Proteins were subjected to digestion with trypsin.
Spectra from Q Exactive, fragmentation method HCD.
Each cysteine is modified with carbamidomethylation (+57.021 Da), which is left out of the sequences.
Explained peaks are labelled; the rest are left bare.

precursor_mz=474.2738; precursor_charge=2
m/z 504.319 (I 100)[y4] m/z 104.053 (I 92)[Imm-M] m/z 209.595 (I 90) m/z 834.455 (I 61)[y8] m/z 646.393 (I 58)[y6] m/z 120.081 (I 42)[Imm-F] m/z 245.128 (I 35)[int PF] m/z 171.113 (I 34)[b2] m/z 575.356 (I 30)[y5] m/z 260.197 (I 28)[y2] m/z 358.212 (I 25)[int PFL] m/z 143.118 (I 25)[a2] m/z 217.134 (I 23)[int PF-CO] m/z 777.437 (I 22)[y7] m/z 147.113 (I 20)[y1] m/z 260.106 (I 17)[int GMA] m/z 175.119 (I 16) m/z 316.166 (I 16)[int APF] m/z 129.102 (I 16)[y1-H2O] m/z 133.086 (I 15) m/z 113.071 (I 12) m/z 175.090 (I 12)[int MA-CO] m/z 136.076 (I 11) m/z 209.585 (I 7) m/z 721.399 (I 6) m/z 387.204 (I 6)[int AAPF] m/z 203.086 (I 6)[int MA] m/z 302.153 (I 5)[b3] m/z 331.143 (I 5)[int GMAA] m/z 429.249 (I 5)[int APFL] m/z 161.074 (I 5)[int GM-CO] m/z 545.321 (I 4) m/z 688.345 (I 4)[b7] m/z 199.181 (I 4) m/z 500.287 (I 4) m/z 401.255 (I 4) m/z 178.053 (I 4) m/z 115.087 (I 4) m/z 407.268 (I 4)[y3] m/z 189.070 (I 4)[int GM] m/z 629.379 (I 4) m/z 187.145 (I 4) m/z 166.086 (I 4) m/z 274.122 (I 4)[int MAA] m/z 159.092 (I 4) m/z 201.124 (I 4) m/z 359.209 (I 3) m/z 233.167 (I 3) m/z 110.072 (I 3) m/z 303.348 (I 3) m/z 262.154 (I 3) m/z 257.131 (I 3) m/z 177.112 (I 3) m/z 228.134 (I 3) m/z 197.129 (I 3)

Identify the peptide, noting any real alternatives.
LGMAAPFLK
Confidence: 99%

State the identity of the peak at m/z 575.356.
m/z 575.356 corresponds to y5, i.e. the last 5 residues (APFLK), charge 1+.

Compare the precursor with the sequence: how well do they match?
Compared with the calculated m/z (474.2728), the error amounts to +2.1 ppm.

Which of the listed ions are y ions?
y1, y2, y3, y4, y5, y6, y7 and y8.